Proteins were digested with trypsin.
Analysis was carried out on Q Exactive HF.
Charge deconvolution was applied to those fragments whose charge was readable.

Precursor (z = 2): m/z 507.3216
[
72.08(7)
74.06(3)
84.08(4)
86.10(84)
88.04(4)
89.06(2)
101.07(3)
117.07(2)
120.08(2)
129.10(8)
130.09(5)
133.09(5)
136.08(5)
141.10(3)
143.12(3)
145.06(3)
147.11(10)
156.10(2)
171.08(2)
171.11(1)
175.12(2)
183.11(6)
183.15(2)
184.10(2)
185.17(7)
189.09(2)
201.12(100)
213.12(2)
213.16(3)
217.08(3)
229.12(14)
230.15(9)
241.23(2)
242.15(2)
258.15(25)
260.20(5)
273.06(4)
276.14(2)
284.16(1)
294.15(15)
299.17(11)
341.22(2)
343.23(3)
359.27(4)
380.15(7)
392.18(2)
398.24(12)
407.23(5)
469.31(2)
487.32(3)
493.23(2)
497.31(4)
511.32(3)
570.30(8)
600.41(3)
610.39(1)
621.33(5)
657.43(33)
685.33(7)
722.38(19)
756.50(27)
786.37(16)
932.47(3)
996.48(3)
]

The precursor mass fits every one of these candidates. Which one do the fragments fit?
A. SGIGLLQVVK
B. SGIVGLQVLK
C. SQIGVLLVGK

SGIVGLQVLK, option B. Ion matches (b and y): 4 for A, 9 for B and 2 for C.

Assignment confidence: 99%
Labelled peaks: immonium V = 72.08, immonium K-NH3 = 84.08, immonium L/I = 86.10, immonium Q = 101.07, a2 = 117.07, y1-H2O = 129.10, y1-NH3 = 130.09, internal GI-CO = 143.12, b2 = 145.06, y1 = 147.11, internal GI = 171.11, internal IV-CO = 185.17, internal IV = 213.16, a3 = 230.15, internal LQ = 242.15, b3 = 258.15, y2 = 260.20, internal GLQ = 299.17, internal LQV = 341.22, y3 = 359.27, internal VGLQ = 398.24, y4-H2O = 469.31, y4 = 487.32, y5 = 600.41, y6 = 657.43, y7 = 756.50